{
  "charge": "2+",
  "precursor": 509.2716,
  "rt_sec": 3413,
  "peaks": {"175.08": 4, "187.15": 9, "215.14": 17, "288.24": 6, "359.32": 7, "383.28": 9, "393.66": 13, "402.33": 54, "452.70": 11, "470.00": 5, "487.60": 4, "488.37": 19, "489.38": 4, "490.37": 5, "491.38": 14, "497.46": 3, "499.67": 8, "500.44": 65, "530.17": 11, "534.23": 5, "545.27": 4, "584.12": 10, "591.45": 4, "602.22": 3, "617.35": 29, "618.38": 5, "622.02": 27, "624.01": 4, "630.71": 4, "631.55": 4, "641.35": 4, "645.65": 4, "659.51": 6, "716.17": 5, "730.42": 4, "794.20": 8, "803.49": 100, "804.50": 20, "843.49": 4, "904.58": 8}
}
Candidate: LTWEEALR
Probability: 99%
Calculated mass: 1016.5291 Da
Error: -0.4 ppm
Species: Clostridioides difficile
Measured neutral mass: 1016.529 Da
Order not fixed by the main ion series: none
Fragment assignments:
803.49,y6
500.44,precursor-H2O 2+
402.33,y6 2+
617.35,y5
804.50,y6 M+1
488.37,y4
215.14,b2
452.70,y7 2+
530.17,b4
187.15,a2
383.28,b3-H2O
904.58,y7
359.32,y3
659.51,b5
288.24,y2
618.38,y5 M+1
175.08,y1
641.35,b5-H2O
730.42,b6
843.49,b7
489.38,y4 M+1

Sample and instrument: The material is from Clostridioides difficile 630. Protein cleavage by trypsin. MS2 spectra: CID, acquired on LTQ Orbitrap Velos. Fragment masses are of low resolution, good to about 0.5 m/z.